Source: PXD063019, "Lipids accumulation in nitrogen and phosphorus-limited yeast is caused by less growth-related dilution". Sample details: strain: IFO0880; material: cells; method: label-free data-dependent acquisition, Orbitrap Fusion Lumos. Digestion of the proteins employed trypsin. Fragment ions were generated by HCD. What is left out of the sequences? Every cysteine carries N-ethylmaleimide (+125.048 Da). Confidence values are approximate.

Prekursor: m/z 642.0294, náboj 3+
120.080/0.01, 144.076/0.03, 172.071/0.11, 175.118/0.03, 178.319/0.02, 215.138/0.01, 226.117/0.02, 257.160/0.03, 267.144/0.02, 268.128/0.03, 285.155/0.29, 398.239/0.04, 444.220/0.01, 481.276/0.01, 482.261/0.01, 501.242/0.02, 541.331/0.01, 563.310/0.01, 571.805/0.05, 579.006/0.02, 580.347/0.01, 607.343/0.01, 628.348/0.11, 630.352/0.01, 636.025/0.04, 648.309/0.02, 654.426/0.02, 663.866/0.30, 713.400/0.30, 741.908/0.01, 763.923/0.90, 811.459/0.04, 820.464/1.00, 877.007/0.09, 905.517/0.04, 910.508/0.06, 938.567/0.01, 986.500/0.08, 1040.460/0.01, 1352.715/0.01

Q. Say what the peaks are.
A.
  175.118 y1
  444.220 y4
  501.242 y5
  648.309 y6
  986.500 y10
  571.805 y11(2+)
  628.348 y12(2+)
  663.866 y13(2+)
  713.400 y14(2+)
  763.923 y15(2+)
  820.464 y16(2+)
  877.007 y17(2+)
  905.517 y18(2+)
  172.071 b2
  285.155 b3
  398.239 b4
  938.567 b9
  811.459 y16-H2O(2+)
  267.144 b3-H2O
  268.128 b3-NH3
  481.276 b5-H2O
  482.261 b5-NH3
  580.347 b6-H2O
  144.076 a2
  257.160 a3
  636.025 prec-H2O(3+)
  215.138 internal LT
  226.117 internal PAG
  120.080 immonium F

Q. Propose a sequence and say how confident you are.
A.
1) NGLLTVALRPAGIFGPGDR: 99%

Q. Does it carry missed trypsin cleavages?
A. Missed cleavages: none.

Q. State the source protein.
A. 3-beta hydroxysteroid dehydrogenase/isomerase family-domain containing protein (AAT19DRAFT_8835, A0A2T0AIC1, Rhodotorula toruloides), residues 149 to 167; the same sequence is also encoded elsewhere (other genes: 3).

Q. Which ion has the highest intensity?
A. What appears at m/z 820.464 is y16(2+), namely the last 16 residues (LTVALRPAGIFGPGDR), charge 2+.